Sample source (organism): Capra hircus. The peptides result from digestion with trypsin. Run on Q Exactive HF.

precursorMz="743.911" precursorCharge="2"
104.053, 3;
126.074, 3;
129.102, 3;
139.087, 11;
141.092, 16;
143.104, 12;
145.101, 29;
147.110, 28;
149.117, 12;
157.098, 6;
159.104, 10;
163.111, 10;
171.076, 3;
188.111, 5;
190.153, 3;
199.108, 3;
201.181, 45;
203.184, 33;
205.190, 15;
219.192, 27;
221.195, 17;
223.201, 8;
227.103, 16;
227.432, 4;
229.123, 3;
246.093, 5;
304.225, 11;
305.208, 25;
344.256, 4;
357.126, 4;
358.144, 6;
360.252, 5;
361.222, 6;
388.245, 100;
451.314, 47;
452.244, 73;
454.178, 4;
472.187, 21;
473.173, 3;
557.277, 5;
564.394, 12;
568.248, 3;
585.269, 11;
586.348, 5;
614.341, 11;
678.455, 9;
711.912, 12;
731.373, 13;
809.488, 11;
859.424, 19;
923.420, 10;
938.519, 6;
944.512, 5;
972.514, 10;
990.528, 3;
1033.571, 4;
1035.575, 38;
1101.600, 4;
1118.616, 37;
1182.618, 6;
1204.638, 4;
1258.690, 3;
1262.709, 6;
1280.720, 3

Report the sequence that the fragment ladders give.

The precursor ion (m/z 743.911, charge 2+) has a neutral mass of 1485.807 Da.

y ladder, read from the C-terminal end, beginning with water plus a proton (19.018):
y1 451.314: +432.296 = K(+304.21)
y2 564.394: +113.080 = L/I
y4 809.488: +245.094 = a gap, perhaps M + N
y5 938.519: +129.031 = E
y6 1035.575: +97.056 = P
Subtracting the last y ion from MH+: 451.24 = M(+15.99) with the terminal +304.21

b series, N-terminal end first, starting from the mass of a proton (1.007):
b1 452.244: +451.237 = M(+15.99) with the terminal +304.21
b(n) 923.420: +471.176 = unidentified residues
MH+ minus water minus the last b ion: 545.38 = a gap, perhaps K(+304.21) + L/I

Reading, N- to C-terminus: (+304.21)-M(+15.99)PE[245.094]LK(+304.21) (unresolved stretches are given as masses). L stands for leucine or isoleucine, which have the same mass.

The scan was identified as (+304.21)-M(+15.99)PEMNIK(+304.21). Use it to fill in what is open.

245.094 = MN (calculated 245.083)
Peptide mass: 1485.814 Da (calculated).

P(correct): 0.99
Explained peaks: immonium M (104.053); whole tag (305.208); y1+ (451.314); b1+ (452.244); y2+ (564.394); internal-PEMNI (585.269); b3-CH4SO+ (614.341); precursor-CH4SO++ (711.912); y4+ (809.488); b5-CH4SO+ (859.424); b5+ (923.420); y5+ (938.519); y6+ (1035.575)